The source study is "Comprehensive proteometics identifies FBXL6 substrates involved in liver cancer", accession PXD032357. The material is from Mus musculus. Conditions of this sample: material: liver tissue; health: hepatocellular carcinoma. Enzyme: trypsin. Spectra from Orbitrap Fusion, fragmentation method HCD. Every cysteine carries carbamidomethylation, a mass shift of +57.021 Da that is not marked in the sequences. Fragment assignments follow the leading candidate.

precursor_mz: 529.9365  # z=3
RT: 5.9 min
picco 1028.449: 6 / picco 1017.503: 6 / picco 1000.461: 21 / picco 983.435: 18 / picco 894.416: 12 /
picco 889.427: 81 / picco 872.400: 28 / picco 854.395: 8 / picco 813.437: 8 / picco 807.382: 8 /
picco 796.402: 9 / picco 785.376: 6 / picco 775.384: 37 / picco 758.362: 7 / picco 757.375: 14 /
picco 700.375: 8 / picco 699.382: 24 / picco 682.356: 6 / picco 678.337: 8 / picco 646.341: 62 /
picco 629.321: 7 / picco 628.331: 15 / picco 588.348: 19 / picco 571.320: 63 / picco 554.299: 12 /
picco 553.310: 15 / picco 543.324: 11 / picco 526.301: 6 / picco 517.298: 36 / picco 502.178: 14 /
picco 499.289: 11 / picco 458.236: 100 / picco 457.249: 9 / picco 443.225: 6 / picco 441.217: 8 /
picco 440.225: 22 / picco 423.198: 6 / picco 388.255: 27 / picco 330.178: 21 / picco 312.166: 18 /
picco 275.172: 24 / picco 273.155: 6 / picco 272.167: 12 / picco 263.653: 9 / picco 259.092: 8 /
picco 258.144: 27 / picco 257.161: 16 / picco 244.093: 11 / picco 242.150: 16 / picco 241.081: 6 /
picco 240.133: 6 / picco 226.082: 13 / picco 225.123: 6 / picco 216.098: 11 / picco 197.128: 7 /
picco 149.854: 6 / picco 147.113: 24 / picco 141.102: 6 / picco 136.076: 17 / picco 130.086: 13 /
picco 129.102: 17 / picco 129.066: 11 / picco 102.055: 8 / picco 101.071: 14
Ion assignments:
ion	m/z
y1+ +K	147.113
y2+ +Q	275.172
y3+ +L	388.255
y4+ +E	517.298
y5+ +E	646.341
y6+ +E	775.384
y7+ +N	889.427
b2+ +K(gg)S	330.178
b3+ +Q	458.236
b4+ +L	571.320
b5+ +Q	699.382
y1-H2O+	129.102
y1-NH3+	130.086
y2-H2O+	257.161
y2-NH3+	258.144
y4-H2O+	499.289
y5-H2O+	628.331
y5-NH3+	629.321
y6-H2O+	757.375
y6-NH3+	758.362
y7-NH3+	872.400
y8-NH3+	1000.461
b2-H2O+	312.166
b3-H2O+	440.225
b4-H2O+	553.310
b4-NH3+	554.299
b5-NH3+	682.356
b6-NH3+	796.402
a4+	543.324
internal-SQ	216.098
internal-NE-H2O	226.082
internal-EE-H2O	241.081
internal-QL	242.150
internal-NE	244.093
internal-EE	259.092
internal-NEEE	502.178
imm(Q)	101.071
imm(E)	102.055
Possible sequences:
* K(gg)SQLQNEEELQK - high
Mods: a diglycine remnant of ubiquitin on K1
Elemental formula: C65H110N20O26
Mass error: -1.5 ppm
Bond coverage: 10 of 11
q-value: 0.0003
Protein's organism: Mus musculus
Order not fixed by the main ion series: K1-S2